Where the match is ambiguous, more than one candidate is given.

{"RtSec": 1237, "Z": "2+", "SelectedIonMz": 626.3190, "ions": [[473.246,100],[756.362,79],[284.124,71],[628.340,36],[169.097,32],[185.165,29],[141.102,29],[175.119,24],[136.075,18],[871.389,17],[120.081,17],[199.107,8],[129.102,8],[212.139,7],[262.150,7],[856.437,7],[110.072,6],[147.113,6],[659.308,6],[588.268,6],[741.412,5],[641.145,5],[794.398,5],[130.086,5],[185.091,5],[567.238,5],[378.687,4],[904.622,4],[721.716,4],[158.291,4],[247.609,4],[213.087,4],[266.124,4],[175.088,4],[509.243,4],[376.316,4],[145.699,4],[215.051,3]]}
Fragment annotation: y(4) = 473.25, y(7) = 756.36, internal PAD = 284.12, internal PA = 169.10, a(2) = 185.17, internal PA-CO = 141.10, y(1) = 175.12, y(8) = 871.39, y(2) = 262.15, y(6) = 659.31, y(5) = 588.27, internal DP-CO = 185.09, internal PADPAD = 567.24, y(7)++ = 378.69, internal DP = 213.09
Best match: VIPADPADPNSR
Confidence: 99%
Lower-ranked matches: none in contention
Chemical formula: C53H86N16O19; Error: -1.7 ppm; Backbone bonds with an ion: 7 of 11; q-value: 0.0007; Source protein: Acetyl-coa carboxylase (ACC1, B7G7S4); Species: Phaeodactylum tricornutum; Observed mass: 1250.623 Da; Order not shown by the fragments: V1-A4, P9-N10

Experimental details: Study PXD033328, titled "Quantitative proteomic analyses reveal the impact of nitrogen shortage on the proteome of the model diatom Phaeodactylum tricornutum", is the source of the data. The sample comes from Phaeodactylum tricornutum. Sample conditions: strain: Pt1 CCMP2561; material: cells; time: 7 days. The proteins underwent trypsin digestion. Fragmentation by HCD; spectra measured on Q Exactive HF.